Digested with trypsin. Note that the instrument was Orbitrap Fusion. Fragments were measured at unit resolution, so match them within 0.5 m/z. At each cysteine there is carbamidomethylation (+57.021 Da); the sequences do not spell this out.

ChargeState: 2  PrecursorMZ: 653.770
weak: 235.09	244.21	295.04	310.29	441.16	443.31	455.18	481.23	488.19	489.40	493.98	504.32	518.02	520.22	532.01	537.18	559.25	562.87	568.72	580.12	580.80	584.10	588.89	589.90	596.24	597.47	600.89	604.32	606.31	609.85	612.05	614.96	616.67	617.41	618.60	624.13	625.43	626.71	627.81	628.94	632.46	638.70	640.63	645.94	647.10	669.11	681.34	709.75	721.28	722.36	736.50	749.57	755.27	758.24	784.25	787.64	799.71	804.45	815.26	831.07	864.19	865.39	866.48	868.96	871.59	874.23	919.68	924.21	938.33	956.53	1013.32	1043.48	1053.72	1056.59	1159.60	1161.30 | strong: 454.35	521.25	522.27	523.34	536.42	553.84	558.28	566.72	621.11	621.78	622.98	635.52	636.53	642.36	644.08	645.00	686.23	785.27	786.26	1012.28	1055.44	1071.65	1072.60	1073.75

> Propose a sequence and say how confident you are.
M[Oxidation]FM[Oxidation]EDVPDYK 0.99

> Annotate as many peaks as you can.
295.04 b2, 310.29 y2, 504.32 y4-H2O, 522.27 y4, 604.32 y5-NH3, 621.11 y5, 645.00 prec-H2O²⁺, 686.23 b5, 736.50 y6, 785.27 b6, 786.26 b6 13C, 865.39 y7, 866.48 y7 13C, 1012.28 y8, 1013.32 y8 13C, 1159.60 y9